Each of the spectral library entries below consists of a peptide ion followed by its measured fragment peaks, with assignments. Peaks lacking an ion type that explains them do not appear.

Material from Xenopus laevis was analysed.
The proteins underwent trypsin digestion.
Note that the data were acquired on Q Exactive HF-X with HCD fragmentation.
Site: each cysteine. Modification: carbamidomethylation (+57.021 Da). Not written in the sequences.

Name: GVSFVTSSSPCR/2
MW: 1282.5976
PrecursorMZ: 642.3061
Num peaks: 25
120.08 22 F immonium
129.10 31 a(2)
133.04 7 C(cam) immonium
157.10 21 b(2)
175.12 4 y(1)
207.11 15 int SF-CO
226.12 17 b(3)-H2O
235.11 16 int SF
244.13 20 b(3)
334.18 6 int VSF
363.20 7 a(4)
373.19 14 b(4)-H2O
391.20 9 b(4)
415.18 9 y(3)-NH3
432.20 8 y(3)
519.23 7 y(4)
606.26 12 y(5)
633.30 4 prec-H2O^2
693.30 30 y(6)
776.34 3 y(7)-H2O
794.34 100 y(7)
875.40 4 y(8)-H2O
893.41 71 y(8)
1040.49 8 y(9)
1127.51 14 y(10)
Match probability: 99%

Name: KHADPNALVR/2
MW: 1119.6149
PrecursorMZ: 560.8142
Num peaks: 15
110.07 33 H immonium
112.09 5 R-NH3 immonium
175.12 15 y(1)
209.10 15 int HA
249.13 7 b(2)-NH3
266.16 9 b(2)
324.13 15 int HAD
452.22 6 b(4)
487.76 6 y(9)-H2O^2
496.77 56 y(9)^2
551.81 6 prec-H2O^2
669.40 100 y(6)
784.43 26 y(7)
855.47 49 y(8)
992.52 12 y(9)
Match probability: 99%

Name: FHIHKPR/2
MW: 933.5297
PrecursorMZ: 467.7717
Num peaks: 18
110.07 22 H immonium
120.08 7 F immonium
175.12 11 y(1)
223.16 16 int HI-CO
251.15 18 int HI
255.15 5 y(2)-NH3
257.14 24 a(2)
266.16 12 int HK
269.17 5 y(4)^2
272.17 22 y(2)
285.13 100 b(2)
325.71 5 y(5)^2
394.24 34 y(6)^2
398.22 22 b(3)
400.27 16 y(3)
537.32 90 y(4)
633.38 4 y(5)-NH3
650.41 89 y(5)
Match probability: 99%